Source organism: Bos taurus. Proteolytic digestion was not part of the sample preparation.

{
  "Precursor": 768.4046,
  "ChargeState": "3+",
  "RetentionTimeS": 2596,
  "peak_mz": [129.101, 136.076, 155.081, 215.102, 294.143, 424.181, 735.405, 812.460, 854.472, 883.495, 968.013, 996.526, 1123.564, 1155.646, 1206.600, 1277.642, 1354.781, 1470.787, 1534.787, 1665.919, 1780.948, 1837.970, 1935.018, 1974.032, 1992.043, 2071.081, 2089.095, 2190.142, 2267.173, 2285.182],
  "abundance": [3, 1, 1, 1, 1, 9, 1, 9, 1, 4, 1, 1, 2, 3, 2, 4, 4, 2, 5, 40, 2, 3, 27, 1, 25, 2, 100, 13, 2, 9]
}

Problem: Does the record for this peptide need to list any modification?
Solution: Yes, the peptide bears acetylation on the N-terminus.

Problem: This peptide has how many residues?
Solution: It has 23 residues.

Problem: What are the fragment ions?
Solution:
812.46,y7
883.50,y8
1155.65,y11
1354.78,y13
735.41,y14++
1665.92,y16
1780.95,y17
1837.97,y18
1935.02,y19
968.01,y19++
1992.04,y20
996.53,y20++
2089.10,y21
2190.14,y22
215.10,b2
1974.03,y20-H2O
2071.08,y21-H2O
294.14,b3-H2O
155.08,PG internal
424.18,PGPGD internal

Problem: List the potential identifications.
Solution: [Acetyl]-ATPGPGDPVDAKSGKAPLAQRID 99%